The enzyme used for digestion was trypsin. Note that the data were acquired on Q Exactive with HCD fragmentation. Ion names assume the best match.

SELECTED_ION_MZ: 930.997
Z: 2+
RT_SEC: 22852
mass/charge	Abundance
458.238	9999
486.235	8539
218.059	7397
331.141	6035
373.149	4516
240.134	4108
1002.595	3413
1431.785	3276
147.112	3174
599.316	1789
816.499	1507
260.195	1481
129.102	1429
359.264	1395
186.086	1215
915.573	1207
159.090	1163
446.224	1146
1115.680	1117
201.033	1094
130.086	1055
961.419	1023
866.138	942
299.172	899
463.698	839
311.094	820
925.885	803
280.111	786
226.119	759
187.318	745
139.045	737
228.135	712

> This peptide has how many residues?
A total of 17 residues.

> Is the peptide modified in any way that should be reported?
Yes, modified as follows: carbamidomethylation on C2.

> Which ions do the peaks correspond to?
147.112 -> y1+, 260.195 -> y2+, 359.264 -> y3+, 816.499 -> y7+, 915.573 -> y8+, 1002.595 -> y9+, 1115.680 -> y10+, 1431.785 -> y13+, 218.059 -> b2+, 331.141 -> b3+, 129.102 -> y1-H2O+, 130.086 -> y1-NH3+, 228.135 -> internal NL, 458.238 -> internal VLNM

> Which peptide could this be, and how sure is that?
GC[Carbamidomethyl]IVDSNLSVLNMVVIK (confidence 99%)

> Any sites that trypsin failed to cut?
There are none.

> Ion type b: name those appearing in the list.
b2 and b3.

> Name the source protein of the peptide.
40S ribosomal protein S6 (TRIADDRAFT_63768, B3RSK1, Trichoplax adhaerens), residues 137 to 153.